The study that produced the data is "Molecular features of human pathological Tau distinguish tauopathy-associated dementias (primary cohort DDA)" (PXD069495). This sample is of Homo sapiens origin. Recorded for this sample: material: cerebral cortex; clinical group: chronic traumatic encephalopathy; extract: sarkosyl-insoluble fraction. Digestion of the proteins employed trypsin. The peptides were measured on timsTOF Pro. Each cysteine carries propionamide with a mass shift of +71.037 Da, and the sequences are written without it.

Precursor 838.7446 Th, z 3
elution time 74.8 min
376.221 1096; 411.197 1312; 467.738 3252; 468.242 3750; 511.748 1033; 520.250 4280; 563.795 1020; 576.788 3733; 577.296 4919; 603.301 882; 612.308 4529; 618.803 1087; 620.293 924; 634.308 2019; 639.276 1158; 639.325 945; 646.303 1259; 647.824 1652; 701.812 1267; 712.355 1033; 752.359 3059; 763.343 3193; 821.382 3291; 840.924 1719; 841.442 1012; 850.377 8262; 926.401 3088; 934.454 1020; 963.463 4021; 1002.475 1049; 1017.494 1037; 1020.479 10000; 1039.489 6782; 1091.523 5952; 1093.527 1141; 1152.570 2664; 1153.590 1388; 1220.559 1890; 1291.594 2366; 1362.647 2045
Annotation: [(376.22, "y3 +TQK"), (634.31, "y5 +EE"), (763.34, "y6 +E"), (850.38, "y7 +S"), (963.46, "y8 +L"), (1020.48, "y9 +G"), (1091.52, "y10 +A"), (1220.56, "y11 +E"), (1291.59, "y12 +A"), (646.30, "y12^2+"), (1362.65, "y13 +A"), (639.28, "b6"), (752.36, "b7 +L"), (926.40, "b8 +C"), (1039.49, "b9 +L"), (520.25, "b9^2+"), (1152.57, "b10 +I"), (576.79, "b10^2+"), (612.31, "b11^2+ +A"), (647.82, "b12^2+ +A"), (712.36, "b13^2+ +E"), (1002.48, "y9-18"), (603.30, "b11-18^2+")]
Possible identities:
1) HPDSTTLCLIAAEAGLSEEETQK | 99%
PTMs: only the fixed ones
Calculated mass: 2513.1955 Da
Mass error: +6.5 ppm
Matched intensity: 72%